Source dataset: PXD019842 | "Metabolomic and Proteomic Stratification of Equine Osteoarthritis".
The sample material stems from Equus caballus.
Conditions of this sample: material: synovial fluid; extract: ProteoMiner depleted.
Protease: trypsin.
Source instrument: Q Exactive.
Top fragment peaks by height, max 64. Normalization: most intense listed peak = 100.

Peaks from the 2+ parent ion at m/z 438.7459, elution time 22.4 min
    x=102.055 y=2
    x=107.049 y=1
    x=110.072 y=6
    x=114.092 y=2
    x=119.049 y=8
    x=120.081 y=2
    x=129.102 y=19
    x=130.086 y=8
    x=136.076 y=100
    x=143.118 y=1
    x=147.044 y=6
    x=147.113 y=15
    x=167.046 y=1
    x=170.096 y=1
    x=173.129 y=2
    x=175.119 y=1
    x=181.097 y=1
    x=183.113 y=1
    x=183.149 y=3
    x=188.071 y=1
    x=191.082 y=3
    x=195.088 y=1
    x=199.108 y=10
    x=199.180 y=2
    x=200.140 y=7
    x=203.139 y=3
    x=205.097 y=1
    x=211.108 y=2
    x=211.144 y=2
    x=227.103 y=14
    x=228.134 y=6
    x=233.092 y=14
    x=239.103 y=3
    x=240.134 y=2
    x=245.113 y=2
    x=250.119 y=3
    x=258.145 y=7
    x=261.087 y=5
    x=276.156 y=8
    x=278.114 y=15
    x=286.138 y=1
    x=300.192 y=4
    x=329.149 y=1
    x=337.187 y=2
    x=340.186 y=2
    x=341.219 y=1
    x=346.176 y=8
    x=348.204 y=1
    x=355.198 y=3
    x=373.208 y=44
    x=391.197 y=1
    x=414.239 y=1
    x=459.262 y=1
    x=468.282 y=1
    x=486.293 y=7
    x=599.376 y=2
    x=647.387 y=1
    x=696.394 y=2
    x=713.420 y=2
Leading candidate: YNILPEK
Match confidence: 0.50
Lower-ranked matches: YNLLPEK, 0.50
The sequence fits with Ile and with Leu.
Precursor neutral mass: 875.477 Da
Matched peaks (best match):
- 147.113: y1 +K
- 276.156: y2 +E
- 373.208: y3 +P
- 486.293: y4 +L
- 599.376: y5 +I
- 300.192: y5++
- 713.420: y6 +N
- 278.114: b2 +YN
- 391.197: b3 +I
- 129.102: y1-H2O
- 130.086: y1-NH3
- 258.145: y2-H2O
- 355.198: y3-H2O
- 468.282: y4-H2O
- 696.394: y6-NH3
- 261.087: b2-NH3
- 250.119: a2
- 183.149: int. LP-CO
- 199.108: int. PE-CO
- 200.140: int. NI-CO
- 211.144: int. LP
- 227.103: int. PE
- 228.134: int. NI
- 340.186: int. LPE
- 341.219: int. NIL
- 102.055: imm E
- 136.076: imm Y